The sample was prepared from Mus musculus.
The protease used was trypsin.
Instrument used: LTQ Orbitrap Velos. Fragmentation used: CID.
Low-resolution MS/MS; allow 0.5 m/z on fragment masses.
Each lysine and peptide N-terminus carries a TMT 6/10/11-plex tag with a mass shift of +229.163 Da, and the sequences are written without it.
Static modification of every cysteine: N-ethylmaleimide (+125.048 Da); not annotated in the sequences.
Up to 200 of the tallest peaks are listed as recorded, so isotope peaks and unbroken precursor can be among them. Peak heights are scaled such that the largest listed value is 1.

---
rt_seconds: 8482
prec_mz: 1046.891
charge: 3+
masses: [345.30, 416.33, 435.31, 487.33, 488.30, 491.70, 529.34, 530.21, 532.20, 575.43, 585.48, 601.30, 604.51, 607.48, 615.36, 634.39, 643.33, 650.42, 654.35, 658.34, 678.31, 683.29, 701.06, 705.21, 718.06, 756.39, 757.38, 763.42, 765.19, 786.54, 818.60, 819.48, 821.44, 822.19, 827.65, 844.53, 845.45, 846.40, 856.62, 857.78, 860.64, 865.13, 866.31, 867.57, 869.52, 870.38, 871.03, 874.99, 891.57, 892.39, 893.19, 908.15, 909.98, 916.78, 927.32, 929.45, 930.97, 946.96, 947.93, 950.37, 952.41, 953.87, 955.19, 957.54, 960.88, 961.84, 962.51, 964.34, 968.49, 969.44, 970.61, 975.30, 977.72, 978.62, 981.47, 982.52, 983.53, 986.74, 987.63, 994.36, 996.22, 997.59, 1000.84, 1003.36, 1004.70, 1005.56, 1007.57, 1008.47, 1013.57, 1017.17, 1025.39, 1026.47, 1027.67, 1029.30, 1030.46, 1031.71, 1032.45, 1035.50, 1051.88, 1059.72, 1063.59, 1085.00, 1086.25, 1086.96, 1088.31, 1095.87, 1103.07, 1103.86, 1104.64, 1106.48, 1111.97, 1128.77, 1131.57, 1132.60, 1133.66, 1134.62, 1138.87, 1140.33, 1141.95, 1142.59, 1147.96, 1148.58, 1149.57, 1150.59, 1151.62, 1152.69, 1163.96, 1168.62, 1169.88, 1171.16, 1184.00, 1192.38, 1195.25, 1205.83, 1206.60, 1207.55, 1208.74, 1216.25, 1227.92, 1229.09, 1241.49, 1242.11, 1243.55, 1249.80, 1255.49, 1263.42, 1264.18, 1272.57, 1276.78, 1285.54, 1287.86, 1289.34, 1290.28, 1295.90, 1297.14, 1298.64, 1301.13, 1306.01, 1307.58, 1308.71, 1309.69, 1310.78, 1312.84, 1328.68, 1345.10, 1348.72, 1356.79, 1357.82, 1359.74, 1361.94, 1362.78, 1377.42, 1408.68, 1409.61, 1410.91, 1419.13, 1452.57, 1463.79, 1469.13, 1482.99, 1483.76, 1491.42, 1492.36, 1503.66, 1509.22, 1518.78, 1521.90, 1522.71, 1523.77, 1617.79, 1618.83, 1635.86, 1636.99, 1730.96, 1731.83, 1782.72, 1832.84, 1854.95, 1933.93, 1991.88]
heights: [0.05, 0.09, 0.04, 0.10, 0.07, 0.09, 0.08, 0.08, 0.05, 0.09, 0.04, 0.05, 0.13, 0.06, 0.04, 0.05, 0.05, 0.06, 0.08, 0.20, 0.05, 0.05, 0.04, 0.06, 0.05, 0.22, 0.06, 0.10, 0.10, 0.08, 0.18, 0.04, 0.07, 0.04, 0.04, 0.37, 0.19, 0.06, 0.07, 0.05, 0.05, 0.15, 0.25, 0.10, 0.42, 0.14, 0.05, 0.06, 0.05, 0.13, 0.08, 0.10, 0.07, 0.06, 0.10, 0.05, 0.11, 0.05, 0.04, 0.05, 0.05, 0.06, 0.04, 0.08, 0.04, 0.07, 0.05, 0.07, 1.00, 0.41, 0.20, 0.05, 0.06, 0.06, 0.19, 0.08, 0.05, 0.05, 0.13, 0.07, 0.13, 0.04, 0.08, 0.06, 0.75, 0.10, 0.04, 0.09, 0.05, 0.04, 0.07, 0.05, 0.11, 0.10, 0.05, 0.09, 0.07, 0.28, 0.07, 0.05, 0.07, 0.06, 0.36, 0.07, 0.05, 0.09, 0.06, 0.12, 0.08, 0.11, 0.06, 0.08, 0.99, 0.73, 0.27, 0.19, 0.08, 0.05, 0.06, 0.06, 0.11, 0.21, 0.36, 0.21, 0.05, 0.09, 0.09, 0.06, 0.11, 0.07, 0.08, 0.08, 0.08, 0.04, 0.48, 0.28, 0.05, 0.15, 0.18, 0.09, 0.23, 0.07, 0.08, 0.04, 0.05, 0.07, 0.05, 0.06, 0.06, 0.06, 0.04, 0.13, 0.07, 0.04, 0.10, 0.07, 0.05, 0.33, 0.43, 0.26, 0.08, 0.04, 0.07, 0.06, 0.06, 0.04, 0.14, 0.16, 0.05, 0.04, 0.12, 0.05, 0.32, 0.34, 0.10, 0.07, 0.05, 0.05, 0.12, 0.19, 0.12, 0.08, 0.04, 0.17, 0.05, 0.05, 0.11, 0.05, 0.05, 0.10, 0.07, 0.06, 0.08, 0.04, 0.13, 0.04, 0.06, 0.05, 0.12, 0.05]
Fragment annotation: y3 +LQR at 416.33; y4 +L at 529.34; y5 +E at 658.34; y6 +W at 844.53; y7 +H at 981.47; y9 +PA at 1149.57; y9^2+ at 575.43; y10 +G at 1206.60; y11 +T at 1307.58; y12 +T at 1408.68; y13 +L at 1521.90; y14 +N at 1635.86; y14^2+ at 818.60; y15^2+ +F at 892.39; y16^2+ +A at 927.32; y18^2+ +PG at 1004.70; y19^2+ +Y at 1086.25; b3 +GCQ at 643.33; b4 +L at 756.39; b5 +L at 869.52; b6 +V at 968.49; b7 +Y at 1131.57; b10 +PGA at 1356.79; b11 +F at 1503.66; b12 +N at 1617.79; b13 +L at 1730.96; b19^2+ at 1148.58; b20^2+ +W at 1241.49; b21^2+ +E at 1306.01; b24^2+ +LLQ at 1482.99; b23-H2O^2+ at 1409.61; b21-NH3^2+ or b21-H2O^2+ at 1297.14; b4 isotope at 757.38; y6 isotope at 845.45; b5 isotope at 870.38; b6 isotope at 969.44; y7 isotope at 982.52; b7 isotope at 1132.60; y9 isotope at 1150.59; y10 isotope at 1207.55; y11 isotope at 1308.71; y13 isotope at 1522.71
Top hit: GCQLLVYPGAFNLTTGPAHWELLQR [secure]
Modifications: only the fixed ones; Chemical formula: C142[13C]4H221N36[15N]O38S; Intensity explained: 49%; Backbone bonds with an ion: 19 of 24; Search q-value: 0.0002; From protein: Omega-amidase NIT2 (Nit2, Q9JHW2); Location: 169-193; Species: Mus musculus; Measured neutral mass: 3137.651 Da; Residues whose order the peaks leave open: G1-Q3, P8-G9, P17-A18, L23-Q24